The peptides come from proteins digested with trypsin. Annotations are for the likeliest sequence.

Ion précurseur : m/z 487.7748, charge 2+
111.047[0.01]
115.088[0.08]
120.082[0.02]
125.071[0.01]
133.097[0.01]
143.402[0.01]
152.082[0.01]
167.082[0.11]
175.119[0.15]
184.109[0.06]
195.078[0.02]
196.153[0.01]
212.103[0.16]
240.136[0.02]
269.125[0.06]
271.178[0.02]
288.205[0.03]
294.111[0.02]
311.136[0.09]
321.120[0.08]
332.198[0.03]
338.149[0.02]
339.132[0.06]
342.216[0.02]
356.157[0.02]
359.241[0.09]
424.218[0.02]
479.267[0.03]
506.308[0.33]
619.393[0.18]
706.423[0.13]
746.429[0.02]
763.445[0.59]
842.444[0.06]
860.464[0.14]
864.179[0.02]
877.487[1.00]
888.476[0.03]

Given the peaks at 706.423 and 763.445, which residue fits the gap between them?
Spacing 57.022 -> glycine (G), residue mass 57.021.

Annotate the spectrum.
175.119 = y1 | 288.205 = y2 | 359.241 = y3 | 506.308 = y4 | 619.393 = y5 | 706.423 = y6 | 763.445 = y7 | 877.487 = y8 | 212.103 = b2 | 269.125 = b3 | 356.157 = b4 | 271.178 = y2-NH3 | 342.216 = y3-NH3 | 746.429 = y7-NH3 | 860.464 = y8-NH3 | 195.078 = b2-NH3 | 338.149 = b4-H2O | 339.132 = b4-NH3 | 184.109 = a2 | 479.267 = p-NH3(2+) | 332.198 = LFA internal | 120.082 = imm F

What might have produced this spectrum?
  PNGSLFAIR, confident

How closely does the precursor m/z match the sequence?
By calculation the m/z is 487.7745, which means an error of +0.5 ppm.

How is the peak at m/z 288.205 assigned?
mz=288.205; ion=y2; description=the last 2 residues (IR), charge 1+